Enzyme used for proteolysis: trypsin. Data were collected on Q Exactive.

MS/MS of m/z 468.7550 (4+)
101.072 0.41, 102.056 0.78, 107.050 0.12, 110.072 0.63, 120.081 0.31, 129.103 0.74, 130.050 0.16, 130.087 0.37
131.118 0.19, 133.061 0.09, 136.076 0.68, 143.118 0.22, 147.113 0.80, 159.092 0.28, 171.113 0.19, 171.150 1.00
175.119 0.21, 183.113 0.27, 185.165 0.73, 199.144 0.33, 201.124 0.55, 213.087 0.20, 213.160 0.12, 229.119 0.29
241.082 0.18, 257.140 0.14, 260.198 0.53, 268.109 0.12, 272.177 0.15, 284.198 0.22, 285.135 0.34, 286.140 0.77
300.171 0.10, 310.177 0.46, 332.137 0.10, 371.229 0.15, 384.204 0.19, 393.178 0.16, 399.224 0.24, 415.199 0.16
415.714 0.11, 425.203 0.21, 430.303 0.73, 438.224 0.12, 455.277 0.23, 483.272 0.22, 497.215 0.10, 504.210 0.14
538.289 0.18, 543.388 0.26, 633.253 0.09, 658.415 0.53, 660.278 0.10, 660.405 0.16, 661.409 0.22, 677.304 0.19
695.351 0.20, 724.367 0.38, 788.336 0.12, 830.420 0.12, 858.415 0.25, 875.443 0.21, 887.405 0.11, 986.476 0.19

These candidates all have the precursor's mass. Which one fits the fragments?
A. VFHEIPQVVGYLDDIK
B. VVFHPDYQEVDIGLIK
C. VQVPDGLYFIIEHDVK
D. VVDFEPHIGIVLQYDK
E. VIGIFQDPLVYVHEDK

The answer is VVFHPDYQEVDIGLIK, option B. Ion types: b and y; matched: 3 for A, 10 for B, 1 for C, 3 for D and 3 for E.

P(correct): 99%
Annotated peaks: 147.113 y1, 260.198 y2, 430.303 y4, 543.388 y5, 658.415 y6, 199.144 b2, 483.272 b4, 695.351 b6, 858.415 b7, 986.476 b8, 129.103 y1-H2O, 130.087 y1-NH3, 171.150 a2, 455.277 a4, 830.420 a7, 284.198 IGL internal, 286.140 DIG internal, 384.204 VFH internal, 399.224 DIGL internal, 497.215 FHPD internal, 504.210 PDYQ internal, 633.253 PDYQE internal, 101.072 imm Q, 102.056 imm E, 110.072 imm H, 120.081 imm F, 136.076 imm Y